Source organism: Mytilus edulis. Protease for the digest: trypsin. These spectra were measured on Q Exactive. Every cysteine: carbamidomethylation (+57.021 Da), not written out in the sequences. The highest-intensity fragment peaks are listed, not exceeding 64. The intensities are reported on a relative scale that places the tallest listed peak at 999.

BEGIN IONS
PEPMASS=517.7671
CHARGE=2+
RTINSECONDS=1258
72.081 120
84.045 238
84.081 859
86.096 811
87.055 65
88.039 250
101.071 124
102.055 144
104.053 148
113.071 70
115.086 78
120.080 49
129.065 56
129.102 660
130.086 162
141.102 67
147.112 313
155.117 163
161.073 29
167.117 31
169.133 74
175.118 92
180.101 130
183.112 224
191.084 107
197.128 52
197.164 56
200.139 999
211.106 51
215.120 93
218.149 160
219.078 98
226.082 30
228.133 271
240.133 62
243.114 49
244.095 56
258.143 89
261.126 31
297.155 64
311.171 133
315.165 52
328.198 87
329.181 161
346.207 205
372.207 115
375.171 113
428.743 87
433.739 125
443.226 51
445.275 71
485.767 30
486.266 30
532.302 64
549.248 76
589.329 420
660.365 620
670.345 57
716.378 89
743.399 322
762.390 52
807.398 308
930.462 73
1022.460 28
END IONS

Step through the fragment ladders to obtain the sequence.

The precursor at m/z 517.7671, charge 2+, has a neutral mass of 1033.520 Da.

Starting from water plus a proton (19.018), the y series reads from the C-terminus:
y1 147.112: +128.094 = K
y2 218.149: +71.037 = A
y3 346.207: +128.058 = Q
y4 445.275: +99.068 = V
y5 532.302: +87.027 = S
y6 589.329: +57.027 = G
y7 660.365: +71.036 = A
y8 807.398: +147.033 = M(+15.99)
From the final y ion to the whole peptide (MH+): 227.13 = possibly A + R, or L/I + N, or Q + V (order not shown)

The b ladder begins at 1.007 (a proton) and is read from the N-terminus:
b2 228.133: +227.126 = possibly A + R, or L/I + N, or Q + V (order not shown)
b3 375.171: +147.038 = M(+15.99)

Reading, N- to C-terminus: [227.126 Da]M(+15.99)AGSVQAK (unresolved stretches are given as masses).

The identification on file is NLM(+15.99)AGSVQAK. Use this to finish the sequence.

227.126 = NL (calculated 227.127)
Its calculated mass is 1033.523 Da, and the precursor gives 1033.520.

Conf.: almost certain
Fragment assignments:
72.081: imm V
84.045: imm Q-NH3
84.081: imm K-NH3
86.096: imm L/I
87.055: a1+
101.071: imm Q
104.053: imm M
129.065: internal AG
129.102: y1-H2O+
130.086: y1-NH3+
147.112: y1+
191.084: internal M(+15.99)A-CO
200.139: a2+
211.106: b2-NH3+
218.149: y2+
219.078: internal M(+15.99)A
228.133: b2+
258.143: y5-NH3++
261.126: internal LM(+15.99)
297.155: internal SVQ-H2O
311.171: b3-CH4SO+
315.165: internal SVQ
328.198: y3-H2O+
329.181: y3-NH3+
346.207: y3+
375.171: b3+
445.275: y4+
485.767: prec-CH4SO++
486.266: prec-CH4SO++ M+1
532.302: y5+
589.329: y6+
660.365: y7+
743.399: y8-CH4SO+
807.398: y8+